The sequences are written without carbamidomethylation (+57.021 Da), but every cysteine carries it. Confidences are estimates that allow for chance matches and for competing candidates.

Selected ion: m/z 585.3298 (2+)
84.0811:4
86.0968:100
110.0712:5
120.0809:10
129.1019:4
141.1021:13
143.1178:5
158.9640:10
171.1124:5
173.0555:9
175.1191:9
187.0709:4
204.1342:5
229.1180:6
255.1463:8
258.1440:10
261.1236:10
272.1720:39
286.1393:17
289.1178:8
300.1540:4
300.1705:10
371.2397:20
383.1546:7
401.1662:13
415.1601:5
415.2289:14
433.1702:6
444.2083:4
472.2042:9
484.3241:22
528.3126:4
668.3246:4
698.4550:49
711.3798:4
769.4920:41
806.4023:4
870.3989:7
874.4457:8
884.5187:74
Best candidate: DGLDALTLVPR (99%)
Elemental formula: C51H88N14O17 | Calculated mass: 1168.6452 Da | Mass error: -0.1 ppm | Matched intensity: 78% | Bond coverage: 8 of 10 | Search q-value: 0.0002 | Species: Candidatus Nitrosocaldus | Neutral mass: 1168.645 Da | Stretches of unproven order: D1-G2, L6-T7
Assignments:
| m/z | ion |
|---|---|
| 175.1191 | y1 |
| 272.1720 | y2 |
| 371.2397 | y3 |
| 484.3241 | y4 |
| 698.4550 | y6 |
| 769.4920 | y7 |
| 884.5187 | y8 |
| 173.0555 | b2 |
| 286.1393 | b3 |
| 401.1662 | b4 |
| 472.2042 | b5 |
| 255.1463 | y2-NH3 |
| 383.1546 | b4-H2O |
| 668.3246 | b7-H2O |
| 258.1440 | a3 |
| 444.2083 | a5 |
| 143.1178 | int(GL-CO) |
| 171.1124 | int(GL) |
| 187.0709 | int(DA) |
| 229.1180 | int(LD) |
| 300.1540 | int(LDA) |
| 86.0968 | immonium L/I |

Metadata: The sample material stems from Candidatus Nitrosocaldus cavascurensis. Recorded for this sample: material: cell membrane fraction; medium: freshwater medium with 1 mM ammonium chloride and 1 mM pyruvate; setting: bioreactor batch culture at 68 °C, pH 7.0; extract: n-dodecyl-beta-D-maltoside solubilized membrane proteins, blue-native PAGE gel bands. Protease used: trypsin. Acquisition instrument: Q Exactive HF. Peaks come from MaxQuant's processed lists, in which most multiply charged fragments are given as 1+.